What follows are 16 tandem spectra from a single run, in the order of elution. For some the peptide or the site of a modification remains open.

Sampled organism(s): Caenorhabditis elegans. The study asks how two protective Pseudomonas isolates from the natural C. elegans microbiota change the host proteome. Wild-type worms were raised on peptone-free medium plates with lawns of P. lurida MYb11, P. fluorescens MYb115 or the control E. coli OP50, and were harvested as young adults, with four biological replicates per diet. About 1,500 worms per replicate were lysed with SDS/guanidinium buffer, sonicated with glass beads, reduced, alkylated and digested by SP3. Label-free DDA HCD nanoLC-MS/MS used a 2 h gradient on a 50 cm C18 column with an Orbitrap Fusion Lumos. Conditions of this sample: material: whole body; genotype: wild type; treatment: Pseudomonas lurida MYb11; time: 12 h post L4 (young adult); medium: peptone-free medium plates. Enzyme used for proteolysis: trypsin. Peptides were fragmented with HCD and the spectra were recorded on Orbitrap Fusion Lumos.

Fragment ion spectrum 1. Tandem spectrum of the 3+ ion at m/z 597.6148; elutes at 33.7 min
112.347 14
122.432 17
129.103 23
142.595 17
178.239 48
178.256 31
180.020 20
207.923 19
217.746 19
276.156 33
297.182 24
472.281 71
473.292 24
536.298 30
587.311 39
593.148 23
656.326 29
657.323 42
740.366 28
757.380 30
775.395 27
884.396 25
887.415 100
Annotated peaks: 129.103 [y1-H2O]; 276.156 [y2]; 472.281 [y4]; 587.311 [b5]; 656.326 [b6-H2O]; 657.323 [b6-NH3]; 757.380 [b7-H2O]; 775.395 [b7]; 887.415 [y8]
What it could be:
- KETVESTEN[Deamidated]GNEPVEK	likely
- KETVESTENGN[Deamidated]EPVEK	long shot

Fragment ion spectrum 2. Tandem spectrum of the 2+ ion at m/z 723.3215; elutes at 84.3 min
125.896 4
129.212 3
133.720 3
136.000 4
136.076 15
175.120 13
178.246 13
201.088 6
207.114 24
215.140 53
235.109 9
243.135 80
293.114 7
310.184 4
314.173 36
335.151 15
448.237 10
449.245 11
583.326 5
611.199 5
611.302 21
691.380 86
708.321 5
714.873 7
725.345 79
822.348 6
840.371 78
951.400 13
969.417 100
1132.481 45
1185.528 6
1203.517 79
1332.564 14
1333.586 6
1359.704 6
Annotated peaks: 136.076 [immonium Y]; 175.120 [y1]; 201.088 [internal EA]; 207.114 [internal AY-CO]; 215.140 [a2]; 235.109 [internal AY]; 243.135 [b2]; 293.114 [internal YE]; 314.173 [b3]; 335.151 [y2]; 448.237 [y3]; 611.302 [y4]; 708.321 [y5-NH3]; 725.345 [y5]; 840.371 [y6]; 951.400 [y7-H2O]; 969.417 [y7]; 1132.481 [y8]; 1203.517 [y9]; 1332.564 [y10]
What it could be:
- LEAYEN[Deamidated]NYIC[Carbamidomethyl]R	near certain

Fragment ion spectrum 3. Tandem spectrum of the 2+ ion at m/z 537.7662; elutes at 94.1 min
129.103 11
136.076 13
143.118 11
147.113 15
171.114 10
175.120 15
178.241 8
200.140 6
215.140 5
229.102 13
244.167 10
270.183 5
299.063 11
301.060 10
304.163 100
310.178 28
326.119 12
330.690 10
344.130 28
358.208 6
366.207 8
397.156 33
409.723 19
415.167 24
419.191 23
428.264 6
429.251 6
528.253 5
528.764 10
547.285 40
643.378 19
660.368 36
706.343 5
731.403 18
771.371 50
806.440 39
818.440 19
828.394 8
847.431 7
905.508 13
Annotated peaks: 175.120 [y1]; 229.102 [a2]; 304.163 [y2]; 326.119 [b3-H2O]; 330.690 [y5++]; 344.130 [b3]; 366.207 [y6++]; 397.156 [b4-H2O]; 409.723 [y7++]; 415.167 [b4]; 419.191 [y3]; 528.253 [b5]; 528.764 [precursor-H2O++]; 547.285 [y4]; 660.368 [y5]; 731.403 [y6]; 771.371 [b7]; 818.440 [y7]
What it could be:
- C[Pyro-carbamidomethyl]LSALKDER	likely

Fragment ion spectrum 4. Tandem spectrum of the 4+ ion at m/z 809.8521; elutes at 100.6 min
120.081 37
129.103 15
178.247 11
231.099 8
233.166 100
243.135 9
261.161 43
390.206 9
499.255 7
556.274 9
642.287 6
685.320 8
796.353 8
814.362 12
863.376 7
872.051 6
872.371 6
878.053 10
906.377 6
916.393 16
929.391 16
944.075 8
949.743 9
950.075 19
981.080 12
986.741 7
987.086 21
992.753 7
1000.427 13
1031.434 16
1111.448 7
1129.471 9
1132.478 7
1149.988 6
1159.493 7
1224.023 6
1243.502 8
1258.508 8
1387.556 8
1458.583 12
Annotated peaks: 120.081 [immonium F]; 231.099 [internal ET]; 233.166 [a2]; 243.135 [y2-H2O]; 261.161 [b2]; 390.206 [b3]; 499.255 [y4]; 556.274 [y5]; 685.320 [y6]; 796.353 [y7-H2O]; 814.362 [y7]; 929.391 [y8]; 949.743 [y27+++]; 950.075 [y27+++ isotope]; 992.753 [b28+++]; 1000.427 [y9]; 1111.448 [y10-H2O]; 1129.471 [y10]; 1149.988 [y22-H2O++]; 1258.508 [y11]; 1387.556 [y12]; 1458.583 [y13]
What it could be:
- FLETN[Deamidated]GKEGAGASEEEKAEEEADEEGHTEL	toss-up

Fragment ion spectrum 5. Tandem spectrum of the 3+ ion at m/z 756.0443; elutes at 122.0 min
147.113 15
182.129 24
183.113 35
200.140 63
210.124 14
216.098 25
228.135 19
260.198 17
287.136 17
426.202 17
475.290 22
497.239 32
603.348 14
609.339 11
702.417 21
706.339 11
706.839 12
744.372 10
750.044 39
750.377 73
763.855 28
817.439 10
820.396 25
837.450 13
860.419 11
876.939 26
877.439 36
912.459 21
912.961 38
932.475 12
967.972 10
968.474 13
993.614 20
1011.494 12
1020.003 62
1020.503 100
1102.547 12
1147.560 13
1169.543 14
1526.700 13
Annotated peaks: 147.113 [y1]; 200.140 [a2]; 210.124 [b2-H2O]; 216.098 [internal SQ]; 228.135 [b2]; 260.198 [y2]; 287.136 [internal SQA]; 426.202 [b4-NH3]; 475.290 [y4]; 497.239 [b5-NH3]; 603.348 [y5]; 609.339 [b6-H2O]; 702.417 [y6]; 706.339 [y12++]; 706.839 [y12++ isotope]; 750.044 [precursor-H2O+++]; 750.377 [precursor-NH3+++]; 763.855 [y13++]; 817.439 [y7]; 820.396 [y14++]; 837.450 [b8-H2O]; 876.939 [y15++]; 877.439 [y15++ isotope]; 912.459 [y16++]; 912.961 [y16++ isotope]; 932.475 [y8]; 967.972 [y17-NH3++]; 968.474 [y17-NH3++ isotope]; 1011.494 [y18-NH3++]; 1020.003 [y18++]; 1020.503 [y18++ isotope]; 1102.547 [b10-NH3]; 1147.560 [y10]; 1526.700 [y13]
What it could be:
- QVSQALIDLETNDDVQSQLK + a sodium ion in place of a proton (+21.982 Da) (site open)	very likely

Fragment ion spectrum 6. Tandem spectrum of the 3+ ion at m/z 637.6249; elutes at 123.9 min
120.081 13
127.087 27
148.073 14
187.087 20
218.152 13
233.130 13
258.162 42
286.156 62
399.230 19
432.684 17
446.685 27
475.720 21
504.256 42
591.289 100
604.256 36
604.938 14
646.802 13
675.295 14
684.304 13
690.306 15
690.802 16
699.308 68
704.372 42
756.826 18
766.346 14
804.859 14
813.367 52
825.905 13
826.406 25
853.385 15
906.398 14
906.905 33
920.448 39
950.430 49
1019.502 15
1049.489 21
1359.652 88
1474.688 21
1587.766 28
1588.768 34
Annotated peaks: 258.162 [a2]; 286.156 [b2]; 504.256 [y5]; 591.289 [y6]; 704.372 [y7]; 756.826 [y14++]; 804.859 [y15-NH3++]; 813.367 [y15++]; 906.398 [y16++]; 920.448 [y9]; 1359.652 [y13]
What it could be:
- VWLDPNEVSEISGANSR + a potassium ion in place of a proton (+37.956 Da) (site open)	very likely

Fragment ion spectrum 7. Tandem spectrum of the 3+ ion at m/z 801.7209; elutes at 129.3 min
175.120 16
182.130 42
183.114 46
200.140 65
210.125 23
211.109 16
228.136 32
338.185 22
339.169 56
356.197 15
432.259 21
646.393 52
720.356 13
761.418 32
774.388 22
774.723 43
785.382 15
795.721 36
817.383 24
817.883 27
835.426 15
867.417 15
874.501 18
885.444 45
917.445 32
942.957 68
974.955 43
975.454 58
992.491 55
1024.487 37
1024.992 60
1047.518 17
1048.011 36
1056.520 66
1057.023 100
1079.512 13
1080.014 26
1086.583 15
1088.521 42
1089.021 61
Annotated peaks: 175.120 [y1]; 200.140 [a2]; 210.125 [b2-H2O]; 211.109 [b2-NH3]; 228.136 [b2]; 338.185 [b3-H2O]; 339.169 [b3-NH3]; 356.197 [b3]; 432.259 [y4]; 646.393 [y6]; 761.418 [y7]; 785.382 [y14-CH4SO++]; 795.721 [precursor-H2O+++]; 817.383 [y14++]; 817.883 [y14++ isotope]; 874.501 [y8]; 885.444 [y16-CH4SO++]; 917.445 [y16++]; 942.957 [y17-CH4SO++]; 974.955 [y17++]; 975.454 [y17++ isotope]; 992.491 [y18-CH4SO++]; 1024.487 [y18++]; 1024.992 [y18++ isotope]; 1056.520 [y19-CH4SO++]; 1057.023 [y19-CH4SO++ isotope]; 1079.512 [y19-H2O++]; 1080.014 [y19-NH3++]; 1086.583 [y10-CH4SO]; 1088.521 [y19++]; 1089.021 [y19++ isotope]
What it could be:
- QVQVDTVFAQDEM[Oxidation]IDTIGVTR and a sodium ion in place of a proton (+21.982 Da), position not fixed by the fragments	very likely

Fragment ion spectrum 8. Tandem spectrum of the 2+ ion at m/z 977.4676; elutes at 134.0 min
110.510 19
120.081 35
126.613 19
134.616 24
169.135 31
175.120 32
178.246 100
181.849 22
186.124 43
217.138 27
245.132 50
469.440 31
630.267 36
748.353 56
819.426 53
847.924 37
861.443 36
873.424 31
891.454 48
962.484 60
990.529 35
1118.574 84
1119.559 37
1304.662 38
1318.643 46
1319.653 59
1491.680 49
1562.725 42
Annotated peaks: 120.081 [immonium F]; 175.120 [y1]; 217.138 [a2]; 245.132 [b2]; 748.353 [y6]; 861.443 [y7]; 962.484 [y8]; 1118.574 [y10]; 1318.643 [y12]; 1319.653 [y12 isotope]
What it could be:
- LMFAGDAEGVTISDIEER via the M+1 peak	very likely

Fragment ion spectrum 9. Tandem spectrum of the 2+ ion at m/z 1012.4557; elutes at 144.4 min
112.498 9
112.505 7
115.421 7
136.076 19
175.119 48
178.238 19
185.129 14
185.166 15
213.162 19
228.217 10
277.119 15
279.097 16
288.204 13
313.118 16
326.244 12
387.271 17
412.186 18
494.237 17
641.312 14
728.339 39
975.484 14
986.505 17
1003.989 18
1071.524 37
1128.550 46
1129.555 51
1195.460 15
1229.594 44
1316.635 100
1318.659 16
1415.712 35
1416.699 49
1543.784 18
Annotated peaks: 136.076 [immonium Y]; 175.119 [y1]; 279.097 [b2]; 494.237 [y4]; 641.312 [y5]; 728.339 [y6]; 1071.524 [y9]; 1128.550 [y10]; 1129.555 [y10 isotope]; 1229.594 [y11]; 1316.635 [y12]; 1415.712 [y13]; 1543.784 [y15]
What it could be:
- YDSN[Deamidated]GAVSTGPFVSFGFDR	very likely

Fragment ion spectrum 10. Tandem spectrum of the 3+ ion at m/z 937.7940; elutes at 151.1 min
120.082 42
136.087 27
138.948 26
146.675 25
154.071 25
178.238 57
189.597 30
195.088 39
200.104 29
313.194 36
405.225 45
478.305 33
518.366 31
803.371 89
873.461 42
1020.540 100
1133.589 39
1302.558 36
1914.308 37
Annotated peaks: 120.082 [immonium F]; 195.088 [b2]; 405.225 [b4]; 478.305 [y4]; 803.371 [b8]; 1020.540 [y9]
What it could be:
- GHPIPDDAPSVSNFENLGQDLEFALK via the M+1 peak	toss-up

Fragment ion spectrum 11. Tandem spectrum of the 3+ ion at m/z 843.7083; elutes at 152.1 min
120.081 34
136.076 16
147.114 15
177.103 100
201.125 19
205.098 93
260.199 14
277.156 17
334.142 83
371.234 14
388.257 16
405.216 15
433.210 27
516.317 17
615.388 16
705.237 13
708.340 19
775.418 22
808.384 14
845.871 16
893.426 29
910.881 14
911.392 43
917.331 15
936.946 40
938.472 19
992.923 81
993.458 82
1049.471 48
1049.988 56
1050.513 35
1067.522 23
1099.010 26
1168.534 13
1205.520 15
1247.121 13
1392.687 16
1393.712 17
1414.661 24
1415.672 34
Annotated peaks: 120.081 [immonium F]; 136.076 [immonium Y]; 147.114 [y1]; 177.103 [a2]; 205.098 [b2]; 260.199 [y2]; 277.156 [internal LY]; 334.142 [b3]; 371.234 [y3-NH3]; 388.257 [y3]; 405.216 [a4]; 433.210 [b4]; 516.317 [y4]; 615.388 [y5]; 775.418 [y6]; 910.881 [y14++]; 938.472 [y7]; 1067.522 [y8]; 1414.661 [y11]; 1415.672 [y11 isotope]
What it could be:
- GFEVLYMC[Carbamidomethyl]DPIDEYC[Carbamidomethyl]VQQLK and a sodium ion in place of a proton (+21.982 Da), position not fixed by the fragments	very likely

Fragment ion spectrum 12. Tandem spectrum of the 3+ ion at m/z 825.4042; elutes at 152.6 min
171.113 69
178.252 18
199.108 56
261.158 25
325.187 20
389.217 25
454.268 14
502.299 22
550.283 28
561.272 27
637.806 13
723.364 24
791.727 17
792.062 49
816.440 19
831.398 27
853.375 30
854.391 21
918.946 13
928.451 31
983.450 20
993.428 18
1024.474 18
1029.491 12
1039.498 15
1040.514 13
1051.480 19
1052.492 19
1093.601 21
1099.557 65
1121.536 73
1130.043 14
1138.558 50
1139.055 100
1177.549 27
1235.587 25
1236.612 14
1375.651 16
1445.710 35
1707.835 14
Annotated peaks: 171.113 [a2]; 199.108 [b2]; 261.158 [y3]; 325.187 [internal PLN]; 389.217 [y5]; 502.299 [y6]; 561.272 [y11++]; 723.364 [y14++]; 791.727 [y22+++]; 816.440 [y8]; 1024.474 [y10]; 1029.491 [b9]; 1039.498 [y19++]; 1121.536 [y11]; 1130.043 [y21-NH3++]; 1138.558 [y21++]; 1139.055 [y21++ isotope]; 1235.587 [y12]; 1445.710 [y14]; 1707.835 [y16]
What it could be:
- TPPTLEQFDPLNPGEWQLGAGGK and a sodium ion in place of a proton (+21.982 Da), position not fixed by the fragments	very likely

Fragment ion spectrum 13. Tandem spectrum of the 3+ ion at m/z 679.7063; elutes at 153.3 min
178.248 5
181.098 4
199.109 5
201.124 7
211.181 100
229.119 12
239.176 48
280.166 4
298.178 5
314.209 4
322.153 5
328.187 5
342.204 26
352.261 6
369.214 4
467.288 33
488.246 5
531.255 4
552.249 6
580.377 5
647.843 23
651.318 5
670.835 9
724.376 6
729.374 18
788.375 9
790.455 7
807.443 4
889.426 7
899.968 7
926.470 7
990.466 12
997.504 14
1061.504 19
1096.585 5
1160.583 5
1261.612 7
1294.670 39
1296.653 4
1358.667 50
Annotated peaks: 181.098 [internal PT-H2O]; 199.109 [internal PT]; 201.124 [internal TV]; 211.181 [a2]; 229.119 [internal LD]; 239.176 [b2]; 280.166 [internal VPT-H2O]; 298.178 [internal VPT]; 322.153 [y2]; 328.187 [internal VLD]; 342.204 [internal LDI]; 352.261 [b3]; 369.214 [internal PTVA]; 467.288 [b4]; 488.246 [y4-CH4SO]; 531.255 [y9++]; 552.249 [y4]; 580.377 [b5]; 651.318 [y5]; 670.835 [y12-H2O++]; 724.376 [y6-CH4SO]; 729.374 [y13++]; 788.375 [y6]; 889.426 [y7]; 899.968 [y16++]; 926.470 [y8-CH4SO]; 990.466 [y8]; 997.504 [y9-CH4SO]; 1061.504 [y9]; 1096.585 [y10-CH4SO]; 1160.583 [y10]; 1261.612 [y11]; 1358.667 [y12]
What it could be:
- [Delta:H(2)C(2)]-LVLDIVPTVATTHVTEM[Oxidation]R	very likely

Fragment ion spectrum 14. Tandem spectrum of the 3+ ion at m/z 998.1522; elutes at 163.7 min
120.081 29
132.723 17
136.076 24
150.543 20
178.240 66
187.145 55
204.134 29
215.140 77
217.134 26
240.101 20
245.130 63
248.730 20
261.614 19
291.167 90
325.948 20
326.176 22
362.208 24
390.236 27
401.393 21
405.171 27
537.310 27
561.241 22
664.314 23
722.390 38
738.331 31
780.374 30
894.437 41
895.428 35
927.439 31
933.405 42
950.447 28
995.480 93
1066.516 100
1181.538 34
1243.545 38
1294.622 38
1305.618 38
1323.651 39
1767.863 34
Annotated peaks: 120.081 [immonium F]; 136.076 [immonium Y]; 187.145 [a2]; 204.134 [y2]; 215.140 [b2]; 217.134 [internal FP-CO]; 245.130 [internal FP]; 291.167 [y3]; 326.176 [y6++]; 362.208 [b3]; 390.236 [y4]; 537.310 [y5]; 722.390 [y7]; 738.331 [internal PFGC[Carbamidomethyl]LY]; 894.437 [y9]; 995.480 [y10]; 1066.516 [y11]; 1305.618 [y13-NH3]
What it could be:
- TIFPC[Carbamidomethyl]TPFGC[Carbamidomethyl]LYLVQQATGDANFVSGK via the M+1 peak	very likely

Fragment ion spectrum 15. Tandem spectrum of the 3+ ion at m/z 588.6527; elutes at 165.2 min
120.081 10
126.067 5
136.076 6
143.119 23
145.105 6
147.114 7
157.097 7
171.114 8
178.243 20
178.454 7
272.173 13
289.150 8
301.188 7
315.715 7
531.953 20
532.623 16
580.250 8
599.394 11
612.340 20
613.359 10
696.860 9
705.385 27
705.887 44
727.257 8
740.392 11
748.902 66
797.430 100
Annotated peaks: 120.081 [immonium F]; 143.119 [a2]; 171.114 [b2]; 272.173 [y2]; 531.953 [y13+++]; 599.394 [y5]; 612.340 [y10++]; 705.385 [y11++]; 705.887 [y11++ isotope]; 740.392 [y12-NH3++]; 748.902 [y12++]; 797.430 [y13++]
What it could be:
- AVPSWFINVETLIPR with a sodium ion in place of a proton (+21.982 Da); the site is not settled	toss-up

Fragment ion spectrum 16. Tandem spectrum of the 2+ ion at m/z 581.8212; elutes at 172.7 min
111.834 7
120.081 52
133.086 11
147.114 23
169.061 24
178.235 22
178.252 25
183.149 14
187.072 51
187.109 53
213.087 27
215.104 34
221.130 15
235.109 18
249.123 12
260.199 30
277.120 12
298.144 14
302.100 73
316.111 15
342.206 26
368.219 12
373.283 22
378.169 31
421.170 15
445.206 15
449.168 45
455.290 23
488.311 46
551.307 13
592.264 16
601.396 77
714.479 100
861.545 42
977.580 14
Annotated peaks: 120.081 [immonium F]; 147.114 [y1]; 169.061 [b2-H2O]; 187.072 [b2]; 260.199 [y2]; 302.100 [b3]; 342.206 [internal LLD]; 373.283 [y3]; 449.168 [b4]; 455.290 [internal LLDL]; 488.311 [y4]; 601.396 [y5]; 714.479 [y6]; 861.545 [y7]
What it could be:
- [Formyl]-SADFLLDLLK	very likely